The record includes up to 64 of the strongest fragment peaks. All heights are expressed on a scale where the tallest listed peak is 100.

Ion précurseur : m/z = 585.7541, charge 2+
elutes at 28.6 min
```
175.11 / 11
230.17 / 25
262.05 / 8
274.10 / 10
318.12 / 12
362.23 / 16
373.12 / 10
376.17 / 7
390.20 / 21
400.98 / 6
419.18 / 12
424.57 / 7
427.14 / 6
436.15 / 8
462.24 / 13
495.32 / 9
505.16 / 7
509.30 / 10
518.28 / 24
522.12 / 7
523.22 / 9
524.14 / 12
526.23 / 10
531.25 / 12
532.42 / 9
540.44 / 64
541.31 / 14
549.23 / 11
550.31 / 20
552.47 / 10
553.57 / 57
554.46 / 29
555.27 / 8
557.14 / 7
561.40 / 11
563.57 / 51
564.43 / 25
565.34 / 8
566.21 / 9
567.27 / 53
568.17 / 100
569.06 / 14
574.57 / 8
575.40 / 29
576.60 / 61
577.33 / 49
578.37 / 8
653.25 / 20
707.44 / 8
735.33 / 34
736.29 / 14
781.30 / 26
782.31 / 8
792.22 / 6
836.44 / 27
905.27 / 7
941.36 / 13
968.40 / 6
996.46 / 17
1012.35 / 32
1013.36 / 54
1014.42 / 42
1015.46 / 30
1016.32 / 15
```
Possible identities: {"(tmt)-C(cam)QGC(cam)TC(cam)R": 0.98}
Modifications: a TMT 6/10/11-plex tag on the N-terminus, carbamidomethylation on C1, carbamidomethylation on C4 and carbamidomethylation on C6; Elemental formula: C40[13C]4H76N15[15N]O15S3; Precursor mass error: -0.5 ppm; Bonds covered: 6 of 6; From protein: Mechanosensitive cation channel TMEM63B (TMEM63B, Q5T3F8); Residues: 384-390; Protein's organism: Homo sapiens; Residues whose order the peaks leave open: none
Fragment assignments:
y1: 175.11
y3: 436.15
y5: 653.25
y6: 781.30
b1: 390.20
b2: 518.28
b3: 575.40
b4: 735.33
b5: 836.44
b6: 996.46
y3-NH3: 419.18
b3-H2O: 557.14
a1: 362.23
a6: 968.40
y2-NH3 or y5-H2O^2: 318.12
parent-H2O^2: 576.60
b4 M+1: 736.29
y6 M+1: 782.31

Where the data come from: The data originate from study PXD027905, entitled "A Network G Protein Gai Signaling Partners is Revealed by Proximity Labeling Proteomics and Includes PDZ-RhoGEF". The sample material stems from Homo sapiens. Protease used: trypsin. Instrument: Orbitrap Fusion, CID. Fragment tolerance: 0.5 m/z.